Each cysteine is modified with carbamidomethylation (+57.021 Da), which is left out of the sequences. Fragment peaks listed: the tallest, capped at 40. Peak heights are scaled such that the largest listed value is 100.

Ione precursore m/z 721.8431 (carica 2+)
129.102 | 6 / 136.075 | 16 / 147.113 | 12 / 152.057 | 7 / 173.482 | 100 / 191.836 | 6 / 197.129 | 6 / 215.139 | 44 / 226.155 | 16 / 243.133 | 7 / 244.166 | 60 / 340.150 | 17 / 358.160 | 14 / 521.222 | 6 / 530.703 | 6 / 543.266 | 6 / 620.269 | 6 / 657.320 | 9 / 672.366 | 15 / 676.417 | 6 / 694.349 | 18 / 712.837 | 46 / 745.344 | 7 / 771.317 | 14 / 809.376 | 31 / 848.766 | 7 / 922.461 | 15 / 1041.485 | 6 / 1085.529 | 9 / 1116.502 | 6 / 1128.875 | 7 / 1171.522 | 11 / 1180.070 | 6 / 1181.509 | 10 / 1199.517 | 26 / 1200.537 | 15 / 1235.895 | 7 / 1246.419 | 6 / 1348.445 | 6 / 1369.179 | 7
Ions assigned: y2 (244.17), p-H2O++ (712.84), a2 (215.14), y8 (809.38), b11 (1199.52), b3-H2O (340.15), Y immonium (136.08), y2-H2O (226.16), y9 (922.46), y7 (672.37), b6 (771.32), b3 (358.16), y1 (147.11), a11 (1171.52), b11-H2O (1181.51), y12++ (657.32), y10 (1085.53), b2 (243.13), y1-H2O (129.10), b4 (521.22), y10++ (543.27)
Proposed peptides:
- ELDYLDGAVSNPK with a sodium ion in place of a proton (+21.982 Da) (unlocalised) | 0.90

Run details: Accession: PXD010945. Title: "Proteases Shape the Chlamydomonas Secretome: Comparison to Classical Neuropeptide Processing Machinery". The sample was sourced from Chlamydomonas reinhardtii. Sample conditions: material: soluble secretome of mating gametes; extract: SDS-PAGE gel slice, tryptic digest. Digestion enzyme: trypsin. The instrument in this experiment was Orbitrap Fusion; ions were fragmented by HCD.